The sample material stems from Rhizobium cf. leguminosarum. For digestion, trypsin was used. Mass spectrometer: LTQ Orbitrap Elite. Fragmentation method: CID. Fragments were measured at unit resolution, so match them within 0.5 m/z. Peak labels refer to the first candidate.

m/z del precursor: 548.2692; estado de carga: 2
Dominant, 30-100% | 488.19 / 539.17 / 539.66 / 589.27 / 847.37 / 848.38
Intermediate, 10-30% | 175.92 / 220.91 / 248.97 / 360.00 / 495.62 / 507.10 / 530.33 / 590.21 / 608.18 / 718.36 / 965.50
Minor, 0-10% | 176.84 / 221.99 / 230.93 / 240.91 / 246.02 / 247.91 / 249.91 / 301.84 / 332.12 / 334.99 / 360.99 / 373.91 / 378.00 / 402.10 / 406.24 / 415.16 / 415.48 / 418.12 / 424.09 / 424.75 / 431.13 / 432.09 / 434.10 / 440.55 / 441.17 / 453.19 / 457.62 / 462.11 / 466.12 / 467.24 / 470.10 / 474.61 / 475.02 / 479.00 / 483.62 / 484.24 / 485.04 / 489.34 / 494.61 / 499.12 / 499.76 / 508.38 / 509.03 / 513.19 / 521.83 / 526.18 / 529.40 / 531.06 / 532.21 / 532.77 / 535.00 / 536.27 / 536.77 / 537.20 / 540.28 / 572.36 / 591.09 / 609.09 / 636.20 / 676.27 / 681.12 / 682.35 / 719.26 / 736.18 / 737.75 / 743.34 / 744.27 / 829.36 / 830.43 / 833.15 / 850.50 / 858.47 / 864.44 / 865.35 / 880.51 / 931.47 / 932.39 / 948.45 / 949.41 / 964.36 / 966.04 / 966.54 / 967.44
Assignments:
ion	m/z
y2+	246.02
y4+	431.13
y5+	488.19
y6+	589.27
y7+	718.36
y8+	847.37
y9+	948.45
b2+	248.97
b3+	378.00
b4+	507.10
b5+	608.18
b7+	736.18
b9+	949.41
y8-H2O+	829.36
b9-NH3+	932.39
prec-H2O++	539.17
y5+ iso1	489.34
b5+ iso1	609.09
y7+ iso1	719.26
y8+ iso1	848.38
Matches:
  FTEETGANVK (prob. 0.99)
PTMs: none
Formula: C47H74N12O18
Precursor mass error: -0.5 ppm
Intensity explained: 51%
Bond coverage: 9 of 9
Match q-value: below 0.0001
Neutral mass: 1094.524 Da
Stretches of unproven order: none